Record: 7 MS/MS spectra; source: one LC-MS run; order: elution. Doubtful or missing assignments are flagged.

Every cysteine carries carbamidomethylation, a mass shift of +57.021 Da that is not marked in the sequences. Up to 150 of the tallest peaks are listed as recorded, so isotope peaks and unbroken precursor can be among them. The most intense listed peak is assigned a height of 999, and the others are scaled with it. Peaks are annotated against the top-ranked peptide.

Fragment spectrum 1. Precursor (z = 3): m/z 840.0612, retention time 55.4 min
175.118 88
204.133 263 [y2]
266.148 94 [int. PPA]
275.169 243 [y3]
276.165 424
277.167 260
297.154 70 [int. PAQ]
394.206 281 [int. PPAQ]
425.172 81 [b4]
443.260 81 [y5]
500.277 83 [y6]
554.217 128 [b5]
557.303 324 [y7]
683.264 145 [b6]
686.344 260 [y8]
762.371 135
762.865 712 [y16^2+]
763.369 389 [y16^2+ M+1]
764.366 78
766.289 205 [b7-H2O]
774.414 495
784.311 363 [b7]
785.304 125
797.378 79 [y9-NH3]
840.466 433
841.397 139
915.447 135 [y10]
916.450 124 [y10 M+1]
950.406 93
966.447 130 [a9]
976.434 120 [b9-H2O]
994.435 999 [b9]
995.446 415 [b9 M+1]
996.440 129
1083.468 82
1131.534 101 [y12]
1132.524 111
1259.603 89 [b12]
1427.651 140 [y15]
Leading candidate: TEGHEETPLPPAQSQ[Deamidated]TQEGGPAAGK - fair, 70%; or TEGHEETPLPPAQ[Deamidated]SQTQEGGPAAGK - speculative, 25%
The site of the modification is ambiguous.
Protein: Microtubule-associated protein 6 (Map6, Q7TSJ2) | Observed mass: 2517.162 Da

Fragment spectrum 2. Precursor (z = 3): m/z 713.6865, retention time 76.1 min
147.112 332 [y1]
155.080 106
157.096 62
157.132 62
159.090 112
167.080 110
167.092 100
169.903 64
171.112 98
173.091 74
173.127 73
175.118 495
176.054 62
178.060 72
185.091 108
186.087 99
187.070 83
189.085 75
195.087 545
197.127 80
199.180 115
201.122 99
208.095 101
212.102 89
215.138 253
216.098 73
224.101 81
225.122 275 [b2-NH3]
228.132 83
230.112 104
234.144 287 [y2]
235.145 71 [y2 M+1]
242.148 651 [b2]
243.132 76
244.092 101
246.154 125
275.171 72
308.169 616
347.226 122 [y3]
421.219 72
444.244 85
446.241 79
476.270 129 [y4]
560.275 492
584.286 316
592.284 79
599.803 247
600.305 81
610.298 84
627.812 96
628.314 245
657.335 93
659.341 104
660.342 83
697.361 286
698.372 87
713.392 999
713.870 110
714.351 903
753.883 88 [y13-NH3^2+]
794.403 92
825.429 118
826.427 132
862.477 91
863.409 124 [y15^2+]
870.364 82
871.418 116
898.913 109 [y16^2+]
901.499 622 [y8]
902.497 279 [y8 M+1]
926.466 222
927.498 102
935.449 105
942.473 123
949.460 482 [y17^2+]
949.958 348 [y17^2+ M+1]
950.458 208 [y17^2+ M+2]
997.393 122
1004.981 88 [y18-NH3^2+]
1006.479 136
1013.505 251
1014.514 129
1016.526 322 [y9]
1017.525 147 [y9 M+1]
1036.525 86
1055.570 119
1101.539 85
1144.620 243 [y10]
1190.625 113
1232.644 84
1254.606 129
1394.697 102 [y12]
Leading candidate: LQTASDESYKDPTNIQ[Deamidated]LSK - good, 90%; or LQTASDESYKDPTN[Deamidated]IQLSK - speculative, 5%
The site of the modification is ambiguous.
Modifications: deamidation on Q16 | Protein: Spectrin alpha chain, non-erythrocytic 1 (Sptan1, A3KGU9) | Observed mass: 2138.038 Da

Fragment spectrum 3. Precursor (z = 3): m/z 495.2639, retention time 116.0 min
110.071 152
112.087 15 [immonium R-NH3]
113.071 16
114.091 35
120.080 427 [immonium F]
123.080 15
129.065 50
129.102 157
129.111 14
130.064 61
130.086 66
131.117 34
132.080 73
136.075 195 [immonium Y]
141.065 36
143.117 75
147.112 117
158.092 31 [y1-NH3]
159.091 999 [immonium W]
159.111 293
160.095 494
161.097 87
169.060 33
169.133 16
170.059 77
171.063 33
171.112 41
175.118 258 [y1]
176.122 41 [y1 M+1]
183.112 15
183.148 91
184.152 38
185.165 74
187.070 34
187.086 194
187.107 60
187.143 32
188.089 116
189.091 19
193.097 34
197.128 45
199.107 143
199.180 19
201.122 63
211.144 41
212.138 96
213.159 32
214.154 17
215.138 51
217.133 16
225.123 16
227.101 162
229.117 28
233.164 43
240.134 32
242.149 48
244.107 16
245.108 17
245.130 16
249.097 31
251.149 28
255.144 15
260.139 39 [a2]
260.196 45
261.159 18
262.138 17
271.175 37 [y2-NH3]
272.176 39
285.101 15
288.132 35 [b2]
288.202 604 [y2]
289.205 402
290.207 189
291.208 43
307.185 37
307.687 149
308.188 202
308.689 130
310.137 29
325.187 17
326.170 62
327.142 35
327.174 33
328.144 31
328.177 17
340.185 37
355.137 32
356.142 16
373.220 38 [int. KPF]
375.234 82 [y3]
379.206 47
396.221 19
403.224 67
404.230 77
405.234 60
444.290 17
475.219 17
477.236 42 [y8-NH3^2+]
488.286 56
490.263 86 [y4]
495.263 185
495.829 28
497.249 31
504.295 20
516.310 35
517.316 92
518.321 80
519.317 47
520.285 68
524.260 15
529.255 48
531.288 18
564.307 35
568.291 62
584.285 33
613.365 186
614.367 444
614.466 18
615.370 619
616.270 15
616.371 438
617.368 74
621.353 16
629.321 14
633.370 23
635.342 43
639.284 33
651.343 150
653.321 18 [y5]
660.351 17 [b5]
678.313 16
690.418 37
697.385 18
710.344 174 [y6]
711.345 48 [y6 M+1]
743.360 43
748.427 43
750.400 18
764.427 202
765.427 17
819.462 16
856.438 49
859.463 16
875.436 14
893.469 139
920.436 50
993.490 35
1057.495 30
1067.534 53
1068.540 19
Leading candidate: TWKPFIGYDSLR selected as M+1 - firm, 98%
Modifications: none | Protein: DDHD domain containing 1 (Ddhd1, F8WIJ5) | Observed mass: 1482.770 Da (M+1 peak)

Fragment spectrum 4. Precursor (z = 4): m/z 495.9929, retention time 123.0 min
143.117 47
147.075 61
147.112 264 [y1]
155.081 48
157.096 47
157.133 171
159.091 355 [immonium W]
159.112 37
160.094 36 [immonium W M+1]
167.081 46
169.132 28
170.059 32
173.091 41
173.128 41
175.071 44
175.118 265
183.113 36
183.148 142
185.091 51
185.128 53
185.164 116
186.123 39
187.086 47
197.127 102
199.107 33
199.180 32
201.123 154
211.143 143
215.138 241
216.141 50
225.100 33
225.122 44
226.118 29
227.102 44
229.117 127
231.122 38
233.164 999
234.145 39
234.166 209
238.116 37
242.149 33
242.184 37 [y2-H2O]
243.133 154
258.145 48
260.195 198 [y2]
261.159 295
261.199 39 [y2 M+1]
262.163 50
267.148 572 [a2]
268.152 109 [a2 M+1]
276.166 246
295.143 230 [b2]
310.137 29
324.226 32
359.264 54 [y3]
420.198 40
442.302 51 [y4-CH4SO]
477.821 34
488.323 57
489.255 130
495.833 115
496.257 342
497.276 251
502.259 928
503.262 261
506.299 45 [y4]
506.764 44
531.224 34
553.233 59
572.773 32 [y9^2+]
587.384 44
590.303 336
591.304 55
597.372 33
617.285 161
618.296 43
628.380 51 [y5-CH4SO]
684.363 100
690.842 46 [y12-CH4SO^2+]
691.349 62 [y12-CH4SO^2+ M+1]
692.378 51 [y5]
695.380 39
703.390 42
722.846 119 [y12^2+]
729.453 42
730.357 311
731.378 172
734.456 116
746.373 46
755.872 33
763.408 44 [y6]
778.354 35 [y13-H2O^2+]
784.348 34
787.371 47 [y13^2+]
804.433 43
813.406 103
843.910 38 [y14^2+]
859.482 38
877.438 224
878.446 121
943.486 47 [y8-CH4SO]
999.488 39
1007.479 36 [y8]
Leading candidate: FFLEN[Deamidated]GKHDEAWM[Oxidation]VLK - good, 95%
Modifications: deamidation on N5 and oxidation on M13 | Protein: Synaptic vesicle glycoprotein 2A (Sv2a, Q9JIS5) | Observed mass: 1979.942 Da

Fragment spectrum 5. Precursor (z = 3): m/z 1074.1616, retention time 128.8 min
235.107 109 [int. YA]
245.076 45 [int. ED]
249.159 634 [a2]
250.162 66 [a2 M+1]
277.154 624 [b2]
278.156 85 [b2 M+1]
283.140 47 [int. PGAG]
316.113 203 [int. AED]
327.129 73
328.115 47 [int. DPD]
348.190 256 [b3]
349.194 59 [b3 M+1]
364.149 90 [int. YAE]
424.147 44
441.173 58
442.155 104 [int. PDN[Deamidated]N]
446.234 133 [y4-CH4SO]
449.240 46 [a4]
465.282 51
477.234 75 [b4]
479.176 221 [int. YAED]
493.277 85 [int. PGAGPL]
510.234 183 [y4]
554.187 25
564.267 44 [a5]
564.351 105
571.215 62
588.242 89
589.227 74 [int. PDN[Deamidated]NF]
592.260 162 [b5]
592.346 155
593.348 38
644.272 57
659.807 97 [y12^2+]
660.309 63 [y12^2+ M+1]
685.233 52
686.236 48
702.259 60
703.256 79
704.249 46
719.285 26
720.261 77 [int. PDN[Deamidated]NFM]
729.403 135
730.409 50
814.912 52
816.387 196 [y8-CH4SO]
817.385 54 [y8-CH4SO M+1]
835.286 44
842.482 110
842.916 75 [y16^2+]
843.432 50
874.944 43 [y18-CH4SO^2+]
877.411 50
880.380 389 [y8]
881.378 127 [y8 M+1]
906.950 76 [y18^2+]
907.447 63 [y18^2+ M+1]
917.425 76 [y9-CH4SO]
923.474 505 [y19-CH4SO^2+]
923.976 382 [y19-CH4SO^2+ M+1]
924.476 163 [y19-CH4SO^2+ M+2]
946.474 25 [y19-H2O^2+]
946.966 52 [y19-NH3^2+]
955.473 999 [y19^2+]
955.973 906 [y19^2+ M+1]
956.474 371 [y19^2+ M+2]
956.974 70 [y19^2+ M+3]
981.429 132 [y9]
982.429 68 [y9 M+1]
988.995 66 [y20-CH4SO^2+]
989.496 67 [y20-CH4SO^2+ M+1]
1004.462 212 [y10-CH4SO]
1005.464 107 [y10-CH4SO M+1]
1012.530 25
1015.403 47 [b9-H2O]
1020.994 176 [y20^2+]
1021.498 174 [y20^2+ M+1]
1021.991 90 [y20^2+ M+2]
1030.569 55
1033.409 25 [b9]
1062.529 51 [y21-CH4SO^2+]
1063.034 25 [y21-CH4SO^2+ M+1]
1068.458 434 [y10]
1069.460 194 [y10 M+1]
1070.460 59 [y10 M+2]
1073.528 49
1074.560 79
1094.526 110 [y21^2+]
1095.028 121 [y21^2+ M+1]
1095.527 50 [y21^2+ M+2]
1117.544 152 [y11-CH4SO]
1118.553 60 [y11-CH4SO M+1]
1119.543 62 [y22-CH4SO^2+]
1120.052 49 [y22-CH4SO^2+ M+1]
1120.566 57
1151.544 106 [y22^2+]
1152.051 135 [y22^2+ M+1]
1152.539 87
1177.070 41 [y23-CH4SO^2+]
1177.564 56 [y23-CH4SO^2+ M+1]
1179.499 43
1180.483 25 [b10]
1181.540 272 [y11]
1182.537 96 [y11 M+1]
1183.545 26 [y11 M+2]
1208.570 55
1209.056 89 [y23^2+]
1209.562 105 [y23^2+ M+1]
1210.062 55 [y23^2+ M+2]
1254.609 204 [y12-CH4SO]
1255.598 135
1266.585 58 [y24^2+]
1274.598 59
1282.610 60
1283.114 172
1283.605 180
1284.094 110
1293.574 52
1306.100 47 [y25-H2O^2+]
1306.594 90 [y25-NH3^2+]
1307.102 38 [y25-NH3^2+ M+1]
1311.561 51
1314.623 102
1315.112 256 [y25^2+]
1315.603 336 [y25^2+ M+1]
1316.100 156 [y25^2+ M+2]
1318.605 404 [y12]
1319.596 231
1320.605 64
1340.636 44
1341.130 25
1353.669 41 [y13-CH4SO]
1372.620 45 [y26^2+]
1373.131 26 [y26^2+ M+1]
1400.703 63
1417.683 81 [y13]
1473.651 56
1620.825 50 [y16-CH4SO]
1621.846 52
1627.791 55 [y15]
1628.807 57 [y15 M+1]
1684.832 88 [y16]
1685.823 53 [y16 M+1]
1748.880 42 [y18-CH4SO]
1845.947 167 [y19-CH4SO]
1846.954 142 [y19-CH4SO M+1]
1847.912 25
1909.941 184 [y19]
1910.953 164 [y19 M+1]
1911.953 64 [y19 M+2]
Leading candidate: IYAEDPDN[Deamidated]NFMPGAGPLVHLSTPSADM[Oxidation]STR - fair, 70%; or IYAEDPDNN[Deamidated]FMPGAGPLVHLSTPSADM[Oxidation]STR - speculative, 15%; or IYAEDPDNNFMPGAGPLVHLSTPSADM[Oxidation]STR selected as M+1 - speculative, 15%
Protein: Methylcrotonoyl-CoA carboxylase subunit alpha, mitochondrial (Mccc1, Q99MR8) | Observed mass: 3219.463 Da

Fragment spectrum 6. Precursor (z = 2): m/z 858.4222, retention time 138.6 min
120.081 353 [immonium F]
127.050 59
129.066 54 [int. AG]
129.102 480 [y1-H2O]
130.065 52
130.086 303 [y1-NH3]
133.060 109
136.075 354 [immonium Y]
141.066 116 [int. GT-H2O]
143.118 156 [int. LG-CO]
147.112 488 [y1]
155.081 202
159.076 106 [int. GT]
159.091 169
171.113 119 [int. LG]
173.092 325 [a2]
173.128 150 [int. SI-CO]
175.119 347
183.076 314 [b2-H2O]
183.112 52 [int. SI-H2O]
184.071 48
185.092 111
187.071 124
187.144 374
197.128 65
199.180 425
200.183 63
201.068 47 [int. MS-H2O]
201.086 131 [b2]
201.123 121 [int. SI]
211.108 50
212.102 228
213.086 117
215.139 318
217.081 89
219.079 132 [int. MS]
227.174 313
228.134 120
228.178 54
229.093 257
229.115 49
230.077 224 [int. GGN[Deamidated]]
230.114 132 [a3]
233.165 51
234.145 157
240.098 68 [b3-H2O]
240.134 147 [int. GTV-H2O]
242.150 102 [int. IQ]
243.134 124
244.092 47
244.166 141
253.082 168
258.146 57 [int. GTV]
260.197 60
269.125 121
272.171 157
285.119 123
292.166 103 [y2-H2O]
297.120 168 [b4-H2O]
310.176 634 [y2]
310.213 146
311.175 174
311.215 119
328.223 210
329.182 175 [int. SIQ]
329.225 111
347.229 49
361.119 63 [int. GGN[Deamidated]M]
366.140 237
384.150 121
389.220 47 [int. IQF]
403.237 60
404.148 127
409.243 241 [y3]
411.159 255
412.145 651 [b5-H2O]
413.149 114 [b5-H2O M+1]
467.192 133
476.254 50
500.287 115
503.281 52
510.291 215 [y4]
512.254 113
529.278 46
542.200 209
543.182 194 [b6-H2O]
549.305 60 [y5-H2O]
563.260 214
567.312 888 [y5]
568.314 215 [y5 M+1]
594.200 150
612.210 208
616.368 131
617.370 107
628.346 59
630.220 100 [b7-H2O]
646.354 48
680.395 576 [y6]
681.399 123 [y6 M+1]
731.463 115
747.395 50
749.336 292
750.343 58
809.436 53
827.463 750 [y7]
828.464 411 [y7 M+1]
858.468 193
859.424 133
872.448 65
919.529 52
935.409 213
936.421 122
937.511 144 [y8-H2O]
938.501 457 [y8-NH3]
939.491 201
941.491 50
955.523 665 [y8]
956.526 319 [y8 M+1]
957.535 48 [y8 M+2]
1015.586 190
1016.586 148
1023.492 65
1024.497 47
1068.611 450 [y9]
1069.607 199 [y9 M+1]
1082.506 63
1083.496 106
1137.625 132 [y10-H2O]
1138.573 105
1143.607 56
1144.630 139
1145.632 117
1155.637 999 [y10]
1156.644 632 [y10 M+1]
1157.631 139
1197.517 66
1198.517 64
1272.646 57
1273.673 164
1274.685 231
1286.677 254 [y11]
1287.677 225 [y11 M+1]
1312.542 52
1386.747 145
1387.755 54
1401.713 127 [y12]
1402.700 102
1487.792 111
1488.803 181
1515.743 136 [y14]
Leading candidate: EAGGN[Deamidated]MSIQFLGTVYK - tentative, 55%; or EAGGNMSIQFLGTVYK selected as M+1 - tentative, 40%
Either deamidation, or the instrument picked a heavier isotope.
Protein: Propionyl-CoA carboxylase alpha chain, mitochondrial (Pcca, Q91ZA3) | Observed mass: 1714.830 Da

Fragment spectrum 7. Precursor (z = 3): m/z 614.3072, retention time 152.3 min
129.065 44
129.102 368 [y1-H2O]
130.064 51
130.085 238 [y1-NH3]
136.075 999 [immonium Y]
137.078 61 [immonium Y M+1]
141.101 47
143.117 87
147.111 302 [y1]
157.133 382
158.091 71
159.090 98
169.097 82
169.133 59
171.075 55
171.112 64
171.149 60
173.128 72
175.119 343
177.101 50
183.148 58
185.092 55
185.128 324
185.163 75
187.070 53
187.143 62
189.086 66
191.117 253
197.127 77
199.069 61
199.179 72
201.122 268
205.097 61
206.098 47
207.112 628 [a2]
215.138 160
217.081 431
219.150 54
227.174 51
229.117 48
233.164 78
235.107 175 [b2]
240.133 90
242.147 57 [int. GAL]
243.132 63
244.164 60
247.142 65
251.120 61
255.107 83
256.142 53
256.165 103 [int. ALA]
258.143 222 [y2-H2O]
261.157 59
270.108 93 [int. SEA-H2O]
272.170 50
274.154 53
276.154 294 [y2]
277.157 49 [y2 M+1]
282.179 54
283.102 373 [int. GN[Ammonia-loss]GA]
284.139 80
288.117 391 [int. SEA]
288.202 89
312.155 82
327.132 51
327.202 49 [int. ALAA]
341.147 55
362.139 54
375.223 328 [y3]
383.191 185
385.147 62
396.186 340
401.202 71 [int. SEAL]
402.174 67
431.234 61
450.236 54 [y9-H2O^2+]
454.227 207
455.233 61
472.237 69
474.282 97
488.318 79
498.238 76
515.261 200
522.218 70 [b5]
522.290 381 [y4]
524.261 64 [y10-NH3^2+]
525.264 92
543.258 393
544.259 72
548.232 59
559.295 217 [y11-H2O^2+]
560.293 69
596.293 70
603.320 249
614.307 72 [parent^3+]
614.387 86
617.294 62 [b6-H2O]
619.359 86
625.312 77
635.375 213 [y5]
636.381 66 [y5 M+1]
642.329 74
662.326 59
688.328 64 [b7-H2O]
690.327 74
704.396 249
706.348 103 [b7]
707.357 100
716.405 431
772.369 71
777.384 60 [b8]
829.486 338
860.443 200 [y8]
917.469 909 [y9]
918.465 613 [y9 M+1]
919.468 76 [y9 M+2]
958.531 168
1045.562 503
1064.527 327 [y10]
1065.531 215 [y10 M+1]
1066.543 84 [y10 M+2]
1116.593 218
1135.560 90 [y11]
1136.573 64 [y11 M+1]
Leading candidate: AYSEALAAFGN[Ammonia-loss]GALFVEK - fair, 70%
Observed mass: 1839.900 Da

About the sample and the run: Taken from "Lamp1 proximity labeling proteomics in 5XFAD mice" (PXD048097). Sample source (organism): Mus musculus. Experimental condition: treatment: proximity labeling with Lamp1 bait. enzyme=trypsin. The instrument was Q Exactive, and the fragmentation method was HCD.